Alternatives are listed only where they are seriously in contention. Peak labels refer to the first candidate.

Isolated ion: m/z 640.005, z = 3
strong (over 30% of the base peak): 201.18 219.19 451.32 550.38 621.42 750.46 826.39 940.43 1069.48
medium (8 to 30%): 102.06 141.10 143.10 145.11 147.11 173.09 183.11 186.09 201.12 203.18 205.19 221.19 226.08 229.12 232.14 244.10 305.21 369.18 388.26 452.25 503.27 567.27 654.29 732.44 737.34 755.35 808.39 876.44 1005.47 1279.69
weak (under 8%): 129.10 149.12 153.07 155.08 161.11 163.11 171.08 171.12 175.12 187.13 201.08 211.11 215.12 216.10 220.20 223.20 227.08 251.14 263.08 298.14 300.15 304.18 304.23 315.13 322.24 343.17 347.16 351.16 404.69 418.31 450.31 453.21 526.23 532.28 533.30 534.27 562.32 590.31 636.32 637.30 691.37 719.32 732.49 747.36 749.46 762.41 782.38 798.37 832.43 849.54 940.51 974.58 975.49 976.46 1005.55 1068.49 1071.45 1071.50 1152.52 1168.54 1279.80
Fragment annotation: {"451.32": "y1 +K[iTRAQ8plex]", "550.38": "y2 +V", "621.42": "y3 +A", "750.46": "y4 +E", "849.54": "y5 +V", "452.25": "b1 +[iTRAQ8plex]-M[Oxidation]", "567.27": "b2 +D", "755.35": "b4 +ST", "826.39": "b5 +A", "940.43": "b6 +N", "1069.48": "b7 +E", "1168.54": "b8 +V", "732.44": "y4-H2O", "737.34": "b4-H2O", "808.39": "b5-H2O", "1005.47": "b7-CH4SO", "186.09": "int(AN)", "201.12": "int(EV-CO)", "211.11": "int(EV-H2O)", "229.12": "int(EV)", "300.15": "int(VEA)", "315.13": "int(ANE)", "102.06": "imm E"}
Possible sequences:
* [iTRAQ8plex]-M[Oxidation]DSTANEVEAVK[iTRAQ8plex] (0.99)
Mods: an iTRAQ 8-plex tag on the N-terminus, oxidation on M1 and an iTRAQ 8-plex tag on K12; Elemental formula: C66[13C]14H136N20[15N]2O29S; Calculated monoisotopic mass: 1916.9975 Da; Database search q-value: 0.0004; Source protein: Protein disulfide-isomerase (P4HB, P07237); Protein positions: 425-436; Organism: Homo sapiens; Order not fixed by the main ion series: S3-T4

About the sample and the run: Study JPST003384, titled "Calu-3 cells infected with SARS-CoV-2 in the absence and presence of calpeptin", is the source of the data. The sample derives from Homo sapiens. Protease for the digest: trypsin. Instrument of acquisition: TripleTOF 5600.